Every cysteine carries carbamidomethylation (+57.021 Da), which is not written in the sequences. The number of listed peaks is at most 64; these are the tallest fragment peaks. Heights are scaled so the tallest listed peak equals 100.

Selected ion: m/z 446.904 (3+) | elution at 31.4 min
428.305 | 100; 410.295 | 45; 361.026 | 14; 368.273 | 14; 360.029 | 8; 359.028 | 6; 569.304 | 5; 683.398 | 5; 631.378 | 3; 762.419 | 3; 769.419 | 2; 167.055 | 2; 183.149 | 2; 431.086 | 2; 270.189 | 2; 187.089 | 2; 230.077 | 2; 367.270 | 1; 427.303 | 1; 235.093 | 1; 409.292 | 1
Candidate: GAVDGGLSIPHSTK
Confidence in the match: 0.60
Observed mass: 1337.690 Da
Marked peaks: 569.304 is y5, 769.419 is y7

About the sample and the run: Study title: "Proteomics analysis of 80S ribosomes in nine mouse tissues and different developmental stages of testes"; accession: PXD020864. The sample was obtained from Mus musculus. Sample details: material: liver; time: adult; extract: 80S ribosome (monosome) proteins. Digestion: trypsin. The peptide ions were fragmented by HCD; the mass spectrometer was Orbitrap Fusion Lumos.